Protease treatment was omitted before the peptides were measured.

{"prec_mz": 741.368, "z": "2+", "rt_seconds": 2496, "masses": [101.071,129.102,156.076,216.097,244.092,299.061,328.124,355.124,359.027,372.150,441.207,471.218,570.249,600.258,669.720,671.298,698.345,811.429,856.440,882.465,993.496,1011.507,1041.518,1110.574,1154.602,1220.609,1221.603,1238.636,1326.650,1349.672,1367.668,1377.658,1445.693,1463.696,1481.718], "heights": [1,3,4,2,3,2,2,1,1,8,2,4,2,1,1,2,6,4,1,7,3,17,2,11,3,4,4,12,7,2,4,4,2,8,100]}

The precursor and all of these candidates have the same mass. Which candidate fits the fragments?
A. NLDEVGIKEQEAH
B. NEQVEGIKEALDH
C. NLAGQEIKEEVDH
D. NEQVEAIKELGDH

D, namely NEQVEAIKELGDH. Matching b and y ions: 3 for A, 11 for B, 3 for C and 19 for D.

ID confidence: 99%
Explained peaks:
101.071 immonium Q
156.076 y1
216.097 a2
244.092 b2
328.124 y3
355.124 b3-NH3
372.150 b3
441.207 y4
471.218 b4
570.249 y5
600.258 b5
671.298 b6
698.345 y6
811.429 y7
882.465 y8
993.496 y9-H2O
1011.507 y9
1041.518 b9
1110.574 y10
1154.602 b10
1221.603 y11-NH3
1238.636 y11
1326.650 b12
1349.672 y12-H2O
1367.668 y12
1481.718 p